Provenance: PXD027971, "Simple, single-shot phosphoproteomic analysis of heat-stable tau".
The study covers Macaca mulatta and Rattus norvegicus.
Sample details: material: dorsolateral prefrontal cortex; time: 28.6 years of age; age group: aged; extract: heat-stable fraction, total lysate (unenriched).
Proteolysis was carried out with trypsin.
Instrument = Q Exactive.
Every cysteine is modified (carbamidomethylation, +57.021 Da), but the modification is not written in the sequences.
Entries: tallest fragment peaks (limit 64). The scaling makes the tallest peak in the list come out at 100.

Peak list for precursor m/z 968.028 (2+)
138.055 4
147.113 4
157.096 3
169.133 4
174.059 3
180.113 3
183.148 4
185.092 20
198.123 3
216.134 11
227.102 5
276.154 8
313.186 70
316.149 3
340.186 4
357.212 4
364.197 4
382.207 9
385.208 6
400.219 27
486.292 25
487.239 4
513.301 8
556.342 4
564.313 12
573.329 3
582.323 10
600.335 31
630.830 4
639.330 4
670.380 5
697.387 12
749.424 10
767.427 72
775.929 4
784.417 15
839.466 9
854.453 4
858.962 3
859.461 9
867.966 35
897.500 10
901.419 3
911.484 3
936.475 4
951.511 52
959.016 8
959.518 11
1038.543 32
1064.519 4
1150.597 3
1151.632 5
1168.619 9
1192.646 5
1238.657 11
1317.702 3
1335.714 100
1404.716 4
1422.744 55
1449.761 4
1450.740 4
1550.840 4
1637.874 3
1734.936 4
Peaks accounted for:
m/z 147.11: y1
m/z 276.15: y2
m/z 486.29: y4
m/z 573.33: y5
m/z 670.38: y6
m/z 767.43: y7
m/z 854.45: y8
m/z 951.51: y9
m/z 1038.54: y10
m/z 1151.63: y11
m/z 1238.66: y12
m/z 1335.71: y13
m/z 1422.74: y14
m/z 1550.84: y15
m/z 775.93: y15^2
m/z 1637.87: y16
m/z 1734.94: y17
m/z 867.97: y17^2
m/z 911.48: y18^2
m/z 385.21: b4
m/z 513.30: b5
m/z 600.34: b6
m/z 697.39: b7
m/z 784.42: b8
m/z 897.50: b9
m/z 1168.62: b12
m/z 1449.76: b15
m/z 749.42: y7-H2O
m/z 1317.70: y13-H2O
m/z 1404.72: y14-H2O
m/z 858.96: y17-H2O^2
m/z 859.46: y17-NH3^2
m/z 582.32: b6-H2O
m/z 1150.60: b12-H2O
m/z 357.21: a4
m/z 959.02: prec-H2O^2
m/z 959.52: prec-NH3^2
m/z 157.10: internal-SP-CO
m/z 185.09: internal-SP
m/z 198.12: internal-SK-H2O
m/z 216.13: internal-SK
m/z 313.19: internal-PSK
m/z 340.19: internal-PLE
m/z 400.22: internal-SPSK
Best hit: LSPSKSPSLSPSPPSPLEK
Match confidence: high
PTMs: none; Calculated monoisotopic mass: 1934.0361 Da; Order not shown by the fragments: P16-L17